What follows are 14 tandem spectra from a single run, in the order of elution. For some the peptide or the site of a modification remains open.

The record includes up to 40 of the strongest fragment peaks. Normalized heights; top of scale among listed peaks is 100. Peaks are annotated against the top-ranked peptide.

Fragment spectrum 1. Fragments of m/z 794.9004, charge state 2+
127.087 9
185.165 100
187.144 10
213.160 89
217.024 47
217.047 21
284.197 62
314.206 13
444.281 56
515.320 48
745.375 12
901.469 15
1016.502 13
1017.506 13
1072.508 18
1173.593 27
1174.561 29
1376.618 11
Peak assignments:
- 444.28: y4
- 515.32: y5
- 745.38: y7
- 901.47: y9
- 1016.50: y10
- 1174.56: y12
- 1376.62: y14
- 213.16: b2
- 284.20: b3
- 185.17: a2
- 1017.51: y10 M+1
Best candidate: IVAMTGDGVN[Deamidated]DAPSLK, good
Precursor mass error: +3.0 ppm
Observed mass: 1587.786 Da

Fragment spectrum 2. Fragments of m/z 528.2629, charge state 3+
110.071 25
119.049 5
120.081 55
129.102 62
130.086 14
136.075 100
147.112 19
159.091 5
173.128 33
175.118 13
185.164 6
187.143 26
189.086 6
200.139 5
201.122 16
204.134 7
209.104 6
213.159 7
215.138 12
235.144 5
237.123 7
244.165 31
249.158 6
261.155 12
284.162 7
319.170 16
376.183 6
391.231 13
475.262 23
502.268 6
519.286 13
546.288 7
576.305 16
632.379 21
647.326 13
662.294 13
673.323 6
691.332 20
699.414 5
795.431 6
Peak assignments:
- 175.12: y1
- 319.17: y3
- 475.26: y5
- 576.31: y6
- 691.33: y7
- 189.09: b2
- 673.32: y7-H2O
- 284.16: b3-H2O
- 120.08: imm(F)
Best candidate: TSIVFDEVDTGVSGR selected as M+1, good
Observed mass: 1581.767 Da (M+1 peak)

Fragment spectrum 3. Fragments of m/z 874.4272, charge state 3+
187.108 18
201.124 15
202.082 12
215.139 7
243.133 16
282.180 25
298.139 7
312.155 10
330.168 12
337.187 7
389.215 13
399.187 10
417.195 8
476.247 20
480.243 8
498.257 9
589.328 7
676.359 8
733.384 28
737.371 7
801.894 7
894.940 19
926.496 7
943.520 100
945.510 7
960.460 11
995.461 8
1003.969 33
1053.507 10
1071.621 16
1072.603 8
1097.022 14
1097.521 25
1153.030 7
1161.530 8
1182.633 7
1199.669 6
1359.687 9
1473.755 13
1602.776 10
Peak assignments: none made
Best candidate: unidentified
Observed mass: 2620.260 Da

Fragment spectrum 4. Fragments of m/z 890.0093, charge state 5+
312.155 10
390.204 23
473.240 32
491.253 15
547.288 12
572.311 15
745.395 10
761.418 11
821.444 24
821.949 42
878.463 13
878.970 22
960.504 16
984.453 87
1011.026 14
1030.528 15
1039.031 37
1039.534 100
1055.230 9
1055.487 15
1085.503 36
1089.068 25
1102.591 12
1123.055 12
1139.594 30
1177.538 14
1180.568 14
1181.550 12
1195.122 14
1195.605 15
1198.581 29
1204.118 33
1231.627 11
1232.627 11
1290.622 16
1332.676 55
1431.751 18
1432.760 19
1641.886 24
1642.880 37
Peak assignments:
- 984.45: y8
- 1085.50: y9
- 1198.58: y10
- 1123.06: y20++
- 1180.57: y21++
- 1181.55: y10-NH3
Best candidate: TQSAWNSDSEKPFDDHLQN[Deamidated]GAVLYDNEGKLTPYANSNYR, tentative
Observed mass: 4445.010 Da

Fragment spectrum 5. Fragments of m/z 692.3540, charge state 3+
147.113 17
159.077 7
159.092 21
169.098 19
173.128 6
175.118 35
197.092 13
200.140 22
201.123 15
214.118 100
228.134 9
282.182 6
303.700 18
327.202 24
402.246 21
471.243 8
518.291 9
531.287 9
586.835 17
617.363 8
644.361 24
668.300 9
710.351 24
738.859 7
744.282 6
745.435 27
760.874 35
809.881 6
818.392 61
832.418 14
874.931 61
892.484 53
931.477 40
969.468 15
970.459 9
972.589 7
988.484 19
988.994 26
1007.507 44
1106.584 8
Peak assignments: none made
Best candidate: no confident match
Observed mass: 2074.040 Da

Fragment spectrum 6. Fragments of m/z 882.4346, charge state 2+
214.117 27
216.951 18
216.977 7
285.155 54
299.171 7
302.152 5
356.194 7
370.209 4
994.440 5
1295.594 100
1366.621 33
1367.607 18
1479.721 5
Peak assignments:
- 994.44: y8
- 1295.59: y11
- 1366.62: y12
- 1479.72: y13
- 214.12: b2
- 285.16: b3
- 299.17: int NAI
- 370.21: int NAIA
Best candidate: VNAIAPGFIESDMTE[Methyl]R, speculative / VNAIAPGFIE[Methyl]SDMTER, speculative / VNAIAPGFIESD[Methyl]MTER, speculative
Localization is not certain.
Observed mass: 1762.855 Da

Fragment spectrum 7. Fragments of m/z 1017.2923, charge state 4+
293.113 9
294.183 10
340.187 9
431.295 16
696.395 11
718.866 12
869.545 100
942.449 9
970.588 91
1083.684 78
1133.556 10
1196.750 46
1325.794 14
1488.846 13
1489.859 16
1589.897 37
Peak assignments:
- 431.30: y4
- 869.55: y8
- 970.59: y9
- 1083.68: y10
- 1196.75: y11
- 1325.79: y12
- 1488.85: y13
- 1589.90: y14
- 1133.56: b22++
- 293.11: int YE
- 340.19: int PEL
- 1489.86: y13 M+1
Best candidate: AVVGGNAFSHESGIHQDGFLKNPLTYEIITPELVGVKK selected as M+1, tentative
Observed mass: 4065.140 Da (M+1 peak)

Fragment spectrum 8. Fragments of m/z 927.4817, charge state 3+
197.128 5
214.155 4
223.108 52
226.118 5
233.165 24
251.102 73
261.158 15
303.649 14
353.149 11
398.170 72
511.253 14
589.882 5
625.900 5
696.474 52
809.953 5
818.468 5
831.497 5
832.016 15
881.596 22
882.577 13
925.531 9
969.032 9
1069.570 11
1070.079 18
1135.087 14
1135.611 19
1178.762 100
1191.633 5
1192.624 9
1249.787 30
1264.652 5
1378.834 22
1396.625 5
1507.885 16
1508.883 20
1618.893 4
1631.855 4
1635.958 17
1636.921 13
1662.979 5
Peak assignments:
- 696.47: y6
- 881.60: y8
- 1178.76: y11
- 589.88: y11++
- 1249.79: y12
- 1378.83: y13
- 1507.89: y14
- 1635.96: y15
- 818.47: y15++
- 1069.57: y21++
- 1135.09: y22++
- 1191.63: y23++
- 251.10: b2
- 398.17: b3
- 511.25: b4
- 1618.89: y15-NH3
- 809.95: y15-NH3++
- 223.11: a2
- 197.13: int PV
- 233.17: int FI-CO
- 261.16: int FI
- 1070.08: y21++ M+1
- 1508.88: y14 M+1
Best candidate: SYFIMSDSGGVQEEAPSLGKPVLVLR selected as M+1, good
Observed mass: 2779.423 Da (M+1 peak)

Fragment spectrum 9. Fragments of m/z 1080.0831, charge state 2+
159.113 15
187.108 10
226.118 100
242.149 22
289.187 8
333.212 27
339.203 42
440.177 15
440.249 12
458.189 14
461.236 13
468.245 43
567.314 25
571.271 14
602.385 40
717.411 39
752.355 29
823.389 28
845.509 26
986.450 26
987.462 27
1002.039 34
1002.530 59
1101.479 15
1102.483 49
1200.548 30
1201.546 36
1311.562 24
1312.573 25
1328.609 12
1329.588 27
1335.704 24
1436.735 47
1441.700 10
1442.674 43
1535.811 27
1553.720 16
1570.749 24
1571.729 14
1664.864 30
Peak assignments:
- 333.21: y3
- 602.39: y6
- 717.41: y7
- 845.51: y8
- 1335.70: y12
- 1436.74: y13
- 1535.81: y14
- 1664.86: y15
- 1002.04: y18++
- 339.20: int PQI
- 468.25: int PQIE
- 567.31: int PQIEV
Best candidate: GVPQIEVTFDIDKN[Deamidated]GIVSVK, good
Precursor mass error: -0.2 ppm
Observed mass: 2158.152 Da

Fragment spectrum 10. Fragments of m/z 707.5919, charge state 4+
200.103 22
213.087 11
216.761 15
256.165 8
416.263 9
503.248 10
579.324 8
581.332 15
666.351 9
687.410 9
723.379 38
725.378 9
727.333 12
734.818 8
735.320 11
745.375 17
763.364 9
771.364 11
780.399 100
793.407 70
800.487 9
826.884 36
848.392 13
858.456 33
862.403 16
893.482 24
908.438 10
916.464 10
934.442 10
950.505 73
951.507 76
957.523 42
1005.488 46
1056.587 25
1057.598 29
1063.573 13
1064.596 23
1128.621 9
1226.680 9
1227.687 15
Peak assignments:
- 581.33: y5
- 793.41: y7
- 908.44: y8
- 1005.49: y9
- 503.25: y9++
- 934.44: y17++
- 256.17: b3
Best candidate: ALAQAGFDSVQVVEAQAVPDPDFSTVK plus a calcium ion in place of two protons (+37.947 Da), site not determined, tentative
Observed mass: 2826.338 Da

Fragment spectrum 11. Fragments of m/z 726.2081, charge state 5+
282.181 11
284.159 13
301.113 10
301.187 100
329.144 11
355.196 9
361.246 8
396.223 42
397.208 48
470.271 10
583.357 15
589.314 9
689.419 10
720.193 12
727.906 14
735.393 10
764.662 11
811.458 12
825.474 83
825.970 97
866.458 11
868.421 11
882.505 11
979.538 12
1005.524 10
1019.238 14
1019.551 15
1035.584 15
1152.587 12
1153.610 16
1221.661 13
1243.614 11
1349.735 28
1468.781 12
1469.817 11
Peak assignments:
- 301.19: y3
- 727.91: y13++
- 825.97: y15++
- 882.51: y16++
- 1468.78: b15
- 284.16: y3-NH3
- 1019.55: y9-NH3
- 1153.61: b12-NH3
- 1469.82: b29-H2O++
- 282.18: int ALP
- 355.20: int PVGT
- 396.22: int NALP
Best candidate: IISGSEADIKVGNALPLANIPVGTFIHN[Deamidated]IELKPGK, speculative / IISGSEADIKVGNALPLAN[Deamidated]IPVGTFIHNIELKPGK, speculative / IISGSEADIKVGN[Deamidated]ALPLANIPVGTFIHNIELKPGK, speculative
Localization is not certain.
Observed mass: 3626.004 Da

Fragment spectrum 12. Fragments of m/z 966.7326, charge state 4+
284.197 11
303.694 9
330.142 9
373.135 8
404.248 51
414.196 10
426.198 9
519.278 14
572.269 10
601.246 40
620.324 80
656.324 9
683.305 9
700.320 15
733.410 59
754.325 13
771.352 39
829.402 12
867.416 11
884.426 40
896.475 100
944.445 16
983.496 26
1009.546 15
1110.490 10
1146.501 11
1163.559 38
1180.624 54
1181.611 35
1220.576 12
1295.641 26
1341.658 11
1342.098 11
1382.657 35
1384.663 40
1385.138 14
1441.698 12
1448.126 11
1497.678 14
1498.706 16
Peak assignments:
- 404.25: y4
- 519.28: y5
- 620.32: y6
- 733.41: y7
- 896.48: y8
- 1009.55: y9
- 1180.62: y11
- 1295.64: y12
- 1382.66: y13
- 1497.68: y14
- 1163.56: y23++
- 1384.66: y28++
- 601.25: b5
- 700.32: b6
- 771.35: b7
- 884.43: b8
- 983.50: b9
- 754.33: b7-NH3
- 867.42: b8-NH3
- 284.20: int VAI
- 330.14: int SGAN
- 373.14: int ENE
- 414.20: int NEVA
Best candidate: DIENEVAIVISGANISGIGKDDGVDSN[Deamidated]GNLYITDGSLK, fair / DIENEVAIVISGANISGIGKDDGVDSNGN[Deamidated]LYITDGSLK, speculative
Localization is not certain.
Observed mass: 3862.901 Da

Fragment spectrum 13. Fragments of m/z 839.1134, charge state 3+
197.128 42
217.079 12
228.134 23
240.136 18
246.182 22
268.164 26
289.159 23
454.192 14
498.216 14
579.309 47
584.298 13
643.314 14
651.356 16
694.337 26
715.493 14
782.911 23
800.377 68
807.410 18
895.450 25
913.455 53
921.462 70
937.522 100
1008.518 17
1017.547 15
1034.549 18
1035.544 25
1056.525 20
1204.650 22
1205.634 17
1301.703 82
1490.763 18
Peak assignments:
- 246.18: y2
- 579.31: y5
- 694.34: y6
- 807.41: y7
- 921.46: y8
- 1034.55: y9
- 1204.65: y11
- 1301.70: y12
- 651.36: y12++
- 584.30: b6
- 800.38: b8
- 913.46: b9
- 454.19: b5-NH3
- 895.45: b9-H2O
- 1008.52: b10-H2O
- 217.08: int TD
- 228.13: int IN
- 268.16: int PGL
Best candidate: QGVQ[Deamidated]GITDLITSPGLINLDFADVK, fair / Q[Deamidated]GVQGITDLITSPGLINLDFADVK, speculative
Localization is not certain.
Observed mass: 2514.318 Da

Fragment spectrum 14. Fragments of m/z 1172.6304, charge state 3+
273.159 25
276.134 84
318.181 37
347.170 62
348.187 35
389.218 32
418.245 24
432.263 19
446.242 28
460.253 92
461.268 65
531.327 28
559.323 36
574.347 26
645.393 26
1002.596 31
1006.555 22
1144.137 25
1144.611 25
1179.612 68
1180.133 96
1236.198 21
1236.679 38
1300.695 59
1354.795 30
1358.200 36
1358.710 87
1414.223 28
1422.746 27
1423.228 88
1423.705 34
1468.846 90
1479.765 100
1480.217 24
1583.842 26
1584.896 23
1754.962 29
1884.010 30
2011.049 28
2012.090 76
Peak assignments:
- 348.19: y4
- 461.27: y5
- 574.35: y6
- 645.39: y7
- 1002.60: y10
- 1354.80: y13
- 1584.90: y15
- 1754.96: y17
- 1884.01: y18
- 2012.09: y19
- 1006.56: y19++
- 1144.61: y21++
- 1180.13: y22++
- 1236.68: y23++
- 1358.20: y25++
- 1422.75: y26++
- 446.24: b5
- 559.32: b6
- 273.16: y3-H2O
- 1414.22: y26-NH3++
- 418.25: a5
- 531.33: a6
- 276.13: int AGF
- 318.18: int GFL
- 389.22: int AGFL
- 1358.71: y25++ M+1
Best candidate: AVAGFLLENEIAYIQEAVDN[Deamidated]PVRPFIAILGGSK, fair / AVAGFLLENEIAYIQ[Deamidated]EAVDNPVRPFIAILGGSK, speculative
Localization is not certain.
Observed mass: 3514.869 Da

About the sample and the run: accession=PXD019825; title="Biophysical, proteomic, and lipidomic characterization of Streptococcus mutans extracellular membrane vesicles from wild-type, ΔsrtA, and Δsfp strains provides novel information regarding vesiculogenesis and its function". Organism(s): Streptococcus mutans serotype C. Digested with trypsin. MS used: Q Exactive HF.